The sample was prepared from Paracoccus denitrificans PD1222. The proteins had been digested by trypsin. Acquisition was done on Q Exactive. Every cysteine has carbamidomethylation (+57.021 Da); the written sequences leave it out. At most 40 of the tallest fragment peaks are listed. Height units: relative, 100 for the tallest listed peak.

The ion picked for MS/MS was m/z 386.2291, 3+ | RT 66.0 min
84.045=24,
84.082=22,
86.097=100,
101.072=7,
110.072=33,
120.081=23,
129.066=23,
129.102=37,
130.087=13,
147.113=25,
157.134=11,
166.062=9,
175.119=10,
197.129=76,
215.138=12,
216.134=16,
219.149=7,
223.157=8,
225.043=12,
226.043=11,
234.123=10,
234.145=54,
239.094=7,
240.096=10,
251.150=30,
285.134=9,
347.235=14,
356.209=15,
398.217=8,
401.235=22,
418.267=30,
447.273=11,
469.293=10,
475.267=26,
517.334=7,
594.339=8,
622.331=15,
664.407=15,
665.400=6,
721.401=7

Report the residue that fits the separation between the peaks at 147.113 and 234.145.
Gap of 87.032 observed, consistent with residue mass 87.032 for serine (S).

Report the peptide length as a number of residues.
Number of residues: 10.

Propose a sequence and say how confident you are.
* EILHFVALSK (99%)

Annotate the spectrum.
84.045 (E-H2O immonium); 84.082 (K-NH3 immonium); 86.097 (L/I immonium); 110.072 (H immonium); 120.081 (F immonium); 129.102 (y(1)-H2O); 130.087 (y(1)-NH3); 147.113 (y(1)); 215.138 (a(2)); 216.134 (y(2)-H2O); 223.157 (int(LH-CO)); 234.145 (y(2)); 251.150 (int(LH)); 285.134 (int(HF)); 398.217 (int(LHF)); 401.235 (y(7)²⁺); 418.267 (y(4)); 475.267 (b(4)-H2O); 517.334 (y(5)); 622.331 (b(5)-H2O); 664.407 (y(6)); 721.401 (b(6)-H2O)

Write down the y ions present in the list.
y1, y2, y4, y5, y6 and y7.

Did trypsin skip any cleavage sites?
Missed cleavages: none.